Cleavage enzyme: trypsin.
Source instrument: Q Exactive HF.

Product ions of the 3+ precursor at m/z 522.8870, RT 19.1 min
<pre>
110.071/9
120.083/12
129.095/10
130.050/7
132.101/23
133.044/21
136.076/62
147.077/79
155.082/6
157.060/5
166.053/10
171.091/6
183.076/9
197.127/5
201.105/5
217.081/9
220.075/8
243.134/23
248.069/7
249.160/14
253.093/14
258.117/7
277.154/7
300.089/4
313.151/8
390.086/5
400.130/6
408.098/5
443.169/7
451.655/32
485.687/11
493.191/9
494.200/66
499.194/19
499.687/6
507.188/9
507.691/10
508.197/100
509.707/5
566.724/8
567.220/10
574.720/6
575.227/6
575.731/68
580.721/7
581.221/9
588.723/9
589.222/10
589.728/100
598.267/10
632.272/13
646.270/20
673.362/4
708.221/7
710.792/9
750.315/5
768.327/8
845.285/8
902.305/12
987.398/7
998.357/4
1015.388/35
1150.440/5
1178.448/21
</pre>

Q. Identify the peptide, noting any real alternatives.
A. C(+57.02)SC(+57.02)YHHGLYLEAG (very strong)

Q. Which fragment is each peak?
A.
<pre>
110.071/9 imm(H)
120.083/12 unassigned
129.095/10 unassigned
130.050/7 unassigned
132.101/23 unassigned
133.044/21 a1
136.076/62 imm(Y)
147.077/79 y2
155.082/6 unassigned
157.060/5 unassigned
166.053/10 unassigned
171.091/6 unassigned
183.076/9 unassigned
197.127/5 unassigned
201.105/5 unassigned
217.081/9 unassigned
220.075/8 a2
243.134/23 internal LE
248.069/7 b2
249.160/14 internal LY-CO
253.093/14 unassigned
258.117/7 unassigned
277.154/7 internal LY
300.089/4 unassigned
313.151/8 unassigned
390.086/5 b3-H2O
400.130/6 unassigned
408.098/5 b3
443.169/7 unassigned
451.655/32 b7^2
485.687/11 unassigned
493.191/9 unassigned
494.200/66 unassigned
499.194/19 b8-H2O^2
499.687/6 unassigned
507.188/9 unassigned
507.691/10 unassigned
508.197/100 b8^2
509.707/5 unassigned
566.724/8 unassigned
567.220/10 unassigned
574.720/6 unassigned
575.227/6 unassigned
575.731/68 unassigned
580.721/7 b9-H2O^2
581.221/9 b9-H2O^2 13C
588.723/9 unassigned
589.222/10 unassigned
589.728/100 b9^2
598.267/10 unassigned
632.272/13 unassigned
646.270/20 b10^2
673.362/4 unassigned
708.221/7 b5
710.792/9 b11^2
750.315/5 unassigned
768.327/8 unassigned
845.285/8 b6
902.305/12 b7
987.398/7 a8
998.357/4 unassigned
1015.388/35 b8
1150.440/5 unassigned
1178.448/21 b9
</pre>

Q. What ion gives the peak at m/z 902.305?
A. For m/z 902.305, the assignment is b7: the first 7 residues (CSCYHHG), charge 1+.

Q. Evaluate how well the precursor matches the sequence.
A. We calculate m/z 522.8870, so the error is 0.0 ppm.

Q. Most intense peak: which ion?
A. The signal at m/z 508.197 corresponds to b8^2, namely the first 8 residues (CSCYHHGL), charge 2+.